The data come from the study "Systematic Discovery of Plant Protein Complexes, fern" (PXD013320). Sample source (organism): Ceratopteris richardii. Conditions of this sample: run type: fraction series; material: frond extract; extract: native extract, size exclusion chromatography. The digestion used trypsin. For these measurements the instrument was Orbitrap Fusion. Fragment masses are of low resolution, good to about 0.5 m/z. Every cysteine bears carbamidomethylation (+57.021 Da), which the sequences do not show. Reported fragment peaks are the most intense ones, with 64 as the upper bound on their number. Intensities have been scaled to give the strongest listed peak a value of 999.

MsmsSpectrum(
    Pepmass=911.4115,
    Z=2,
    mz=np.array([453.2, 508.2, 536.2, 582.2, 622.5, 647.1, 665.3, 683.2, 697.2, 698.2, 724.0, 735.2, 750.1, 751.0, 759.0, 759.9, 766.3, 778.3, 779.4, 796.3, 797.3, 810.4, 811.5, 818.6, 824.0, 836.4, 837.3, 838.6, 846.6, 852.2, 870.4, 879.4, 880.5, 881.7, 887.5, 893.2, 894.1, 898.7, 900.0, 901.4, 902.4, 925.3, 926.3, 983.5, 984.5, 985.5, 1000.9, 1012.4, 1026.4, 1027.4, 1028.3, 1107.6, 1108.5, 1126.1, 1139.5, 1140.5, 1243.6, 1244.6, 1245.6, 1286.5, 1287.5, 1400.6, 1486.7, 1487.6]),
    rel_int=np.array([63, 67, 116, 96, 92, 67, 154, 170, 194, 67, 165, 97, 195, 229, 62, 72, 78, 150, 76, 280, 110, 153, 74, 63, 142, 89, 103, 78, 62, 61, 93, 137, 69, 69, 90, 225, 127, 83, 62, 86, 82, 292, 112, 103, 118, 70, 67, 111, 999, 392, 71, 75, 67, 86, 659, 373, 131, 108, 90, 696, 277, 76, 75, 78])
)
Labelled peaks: 453.2 is y3; 508.2 is a5; 536.2 is b5; 582.2 is y4; 665.3 is b6-H2O; 683.2 is b6; 697.2 is y5; 698.2 is y5 13C; 778.3 is b7-H2O; 796.3 is b7; 797.3 is b7 13C; 810.4 is y6; 811.5 is y6 13C; 879.4 is b8-H2O; 880.5 is b8-H2O 13C; 925.3 is y7; 926.3 is y7 13C; 1012.4 is b9; 1026.4 is y8; 1027.4 is y8 13C; 1139.5 is y9; 1140.5 is y9 13C; 1286.5 is y10; 1287.5 is y10 13C
Rank 1: YGSDLFITDIDEYDR
Confidence: 0.99
Chemical formula: C81H116N18O30 | Intensity explained: 60% | Protein's organism: Ceratopteris richardii | Neutral mass: 1820.808 Da | Residues whose order the peaks leave open: Y1-L5, Y13-R15